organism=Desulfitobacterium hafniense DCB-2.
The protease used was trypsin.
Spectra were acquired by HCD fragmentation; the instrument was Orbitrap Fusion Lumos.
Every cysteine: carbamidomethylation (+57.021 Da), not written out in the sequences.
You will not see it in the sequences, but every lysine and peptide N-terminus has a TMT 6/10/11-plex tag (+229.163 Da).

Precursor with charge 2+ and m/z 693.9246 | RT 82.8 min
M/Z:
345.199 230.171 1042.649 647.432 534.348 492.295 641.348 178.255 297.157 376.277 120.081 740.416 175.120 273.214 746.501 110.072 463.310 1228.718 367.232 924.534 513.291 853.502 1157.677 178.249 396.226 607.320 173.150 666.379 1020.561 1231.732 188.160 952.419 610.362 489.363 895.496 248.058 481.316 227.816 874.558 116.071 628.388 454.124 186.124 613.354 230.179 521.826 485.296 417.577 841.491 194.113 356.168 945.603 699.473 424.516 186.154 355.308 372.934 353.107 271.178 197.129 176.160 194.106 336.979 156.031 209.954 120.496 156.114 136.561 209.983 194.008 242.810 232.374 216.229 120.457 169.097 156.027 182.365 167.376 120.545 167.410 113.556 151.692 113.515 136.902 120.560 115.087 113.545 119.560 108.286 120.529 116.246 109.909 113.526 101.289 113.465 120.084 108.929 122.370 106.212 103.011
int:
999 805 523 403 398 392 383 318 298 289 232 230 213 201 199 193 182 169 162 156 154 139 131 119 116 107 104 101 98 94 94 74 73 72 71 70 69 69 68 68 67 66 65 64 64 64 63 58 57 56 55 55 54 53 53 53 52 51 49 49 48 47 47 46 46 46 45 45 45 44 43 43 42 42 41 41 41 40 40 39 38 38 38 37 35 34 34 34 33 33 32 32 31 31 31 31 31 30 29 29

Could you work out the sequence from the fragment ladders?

The 2+ precursor ion, m/z 693.9246, has neutral mass 1385.835 Da.

The y series is read from the C-terminus and starts from water plus a proton (19.018):
y1 376.277: +357.259 = K(+229.16)
y2 463.310: +87.033 = S
y3 534.348: +71.038 = A
y4 647.432: +113.084 = L/I
y5 746.501: +99.069 = V
y6 874.558: +128.057 = Q
y7 945.603: +71.045 = A
y8 1042.649: +97.046 = P
From the last y ion to the intact peptide (MH+): 344.19 = D with the terminal +229.16

Start at 1.007 (a proton) and follow the b series from the N-terminus:
b1 345.199: +344.192 = D with the terminal +229.16
b3 513.291: +168.092 = a gap that may be A + P (this step gives no order)
b4 641.348: +128.057 = Q
b5 740.416: +99.068 = V
b6 853.502: +113.086 = L/I
b7 924.534: +71.032 = A
What remains between the final b ion and the whole peptide (MH+, less water)? 444.30 = a gap that may be K(+229.16) + S (this step gives no order)

The match is DPAQVLASK (calculated mass 1385.828 Da). The steps do not tell L from I, so the letters chosen there are not shown by the ladders.

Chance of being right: 0.99
Explained peaks: b(1) = 345.199, intact tag = 230.171, y(8) = 1042.649, y(4) = 647.432, y(3) = 534.348, b(4) = 641.348, int. PAQ = 297.157, y(1) = 376.277, b(5) = 740.416, y(5) = 746.501, y(2) = 463.310, b(7) = 924.534, b(3) = 513.291, b(6) = 853.502, int. PAQV = 396.226, y(6) = 874.558, a(4) = 613.354, y(8)^2 = 521.826, a(3) = 485.296, y(7) = 945.603